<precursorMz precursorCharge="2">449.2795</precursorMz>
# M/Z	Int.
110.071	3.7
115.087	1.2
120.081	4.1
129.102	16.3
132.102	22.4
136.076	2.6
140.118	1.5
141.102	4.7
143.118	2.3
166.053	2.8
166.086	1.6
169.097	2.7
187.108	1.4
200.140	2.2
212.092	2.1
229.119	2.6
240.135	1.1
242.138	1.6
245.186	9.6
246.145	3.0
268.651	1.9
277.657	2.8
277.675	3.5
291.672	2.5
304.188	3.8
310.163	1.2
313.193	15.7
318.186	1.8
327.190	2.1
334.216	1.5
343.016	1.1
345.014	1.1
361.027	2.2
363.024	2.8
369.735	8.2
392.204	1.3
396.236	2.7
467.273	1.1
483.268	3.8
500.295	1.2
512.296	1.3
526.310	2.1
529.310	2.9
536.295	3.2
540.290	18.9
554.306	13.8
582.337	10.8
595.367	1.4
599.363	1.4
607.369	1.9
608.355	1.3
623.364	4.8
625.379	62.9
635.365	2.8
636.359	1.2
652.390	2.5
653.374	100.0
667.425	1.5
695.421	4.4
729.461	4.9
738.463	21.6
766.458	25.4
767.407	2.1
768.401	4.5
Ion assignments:
132.102 y1+
141.102 a2+
169.097 b2+
187.108 int. SV
240.135 b3+
245.186 y2+
268.651 b6-H2O++
277.657 b6++
318.186 b7-H2O++
327.190 b7++
396.236 b4+
467.273 b5+
483.268 int. PARAS
526.310 a6+
536.295 b6-H2O+
554.306 b6+
582.337 int. PARASV
625.379 a7+
635.365 b7-H2O+
653.374 b7+
729.461 y7+
738.463 a8+
766.458 b8+
Rank 1: APARASVIL (99%)
Formula: C40H72N12O11
Monoisotopic mass: 896.5444 Da
Precursor error: +0.1 ppm
Share of listed intensity explained: 68%
Backbone bonds with an ion: 7 of 8
Organism: Homo sapiens
Measured neutral mass: 896.544 Da
Stretches of unproven order: A1-P2

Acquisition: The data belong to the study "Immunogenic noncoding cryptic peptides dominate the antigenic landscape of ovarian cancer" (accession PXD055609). Sampled organism(s): Homo sapiens. Tumor tissue or ascites cells lysed in detergent buffer, precleared on Protein A-Sepharose, HLA class I-peptide complexes immunoaffinity-enriched, peptides eluted with 1% TFA and C18 stage-tip purified; LC-MS/MS on Orbitrap Eclipse, searched against RNA-seq-derived noncoding database. Recorded for this sample: clinical group: metastatic ovarian cancer; extract: HLA class I immunopeptidome. Enzyme field: none; sample not digested. These are HCD spectra acquired on Orbitrap Eclipse.